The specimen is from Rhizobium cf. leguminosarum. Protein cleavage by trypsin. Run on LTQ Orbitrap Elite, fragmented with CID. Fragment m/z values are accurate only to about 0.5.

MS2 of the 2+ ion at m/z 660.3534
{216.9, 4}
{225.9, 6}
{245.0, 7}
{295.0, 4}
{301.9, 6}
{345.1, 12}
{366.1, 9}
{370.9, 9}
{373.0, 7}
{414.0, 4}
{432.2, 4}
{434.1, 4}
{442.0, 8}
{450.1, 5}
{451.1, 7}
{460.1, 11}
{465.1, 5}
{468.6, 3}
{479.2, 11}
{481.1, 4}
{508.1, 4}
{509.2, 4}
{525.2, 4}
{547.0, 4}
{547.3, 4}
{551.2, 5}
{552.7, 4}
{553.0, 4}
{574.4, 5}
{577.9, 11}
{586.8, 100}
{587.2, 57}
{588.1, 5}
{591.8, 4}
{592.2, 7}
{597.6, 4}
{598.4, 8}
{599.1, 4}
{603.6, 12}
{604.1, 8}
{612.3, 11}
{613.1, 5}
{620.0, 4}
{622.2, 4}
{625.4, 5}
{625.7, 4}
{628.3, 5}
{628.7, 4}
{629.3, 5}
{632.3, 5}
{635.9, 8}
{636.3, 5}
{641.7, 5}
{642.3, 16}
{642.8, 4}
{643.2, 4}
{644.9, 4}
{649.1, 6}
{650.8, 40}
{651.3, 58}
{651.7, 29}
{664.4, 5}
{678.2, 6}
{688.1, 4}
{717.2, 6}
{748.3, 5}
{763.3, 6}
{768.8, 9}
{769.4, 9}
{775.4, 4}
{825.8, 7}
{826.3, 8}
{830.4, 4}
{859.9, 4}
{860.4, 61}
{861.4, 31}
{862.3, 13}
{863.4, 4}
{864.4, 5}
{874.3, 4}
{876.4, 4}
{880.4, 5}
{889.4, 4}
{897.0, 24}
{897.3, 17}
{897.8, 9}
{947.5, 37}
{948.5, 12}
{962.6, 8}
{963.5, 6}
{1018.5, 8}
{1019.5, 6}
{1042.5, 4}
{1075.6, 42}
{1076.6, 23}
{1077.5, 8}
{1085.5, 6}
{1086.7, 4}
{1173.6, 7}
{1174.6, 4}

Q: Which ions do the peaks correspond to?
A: 450.1 (y4+), 551.2 (y5+ +T), 664.4 (y6+ +L), 763.3 (y7+ +V), 860.4 (y8+ +P), 947.5 (y9+ +S), 1018.5 (y10+ +A), 1075.6 (y11+ +G), 586.8 (y12++ +P), 245.0 (b2+ +FP), 373.0 (b4+ +GA), 460.1 (b5+ +S), 769.4 (b8+ +PVL), 1042.5 (b11+ +TTA), 1173.6 (b12+ +M), 577.9 (y12-H2O++), 345.1 (a4+), 628.3 (a7+), 651.3 (precursor-H2O++), 861.4 (y8+ M+1), 948.5 (y9+ M+1), 1019.5 (y10+ M+1), 1076.6 (y11+ M+1), 1174.6 (b12+ M+1)

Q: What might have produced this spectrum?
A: FPGASPVLTTAMK, probability 0.99

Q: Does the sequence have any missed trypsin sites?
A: None were missed.

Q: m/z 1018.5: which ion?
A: It is y10+ at m/z 1018.5: the last 10 residues (ASPVLTTAMK), charge 1+.

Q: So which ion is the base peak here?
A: The peak at m/z 586.8 belongs to y12++, i.e. the last 12 residues (PGASPVLTTAMK), charge 2+.

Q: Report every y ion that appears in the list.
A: y4, y5, y6, y7, y8, y9, y10, y11 and y12.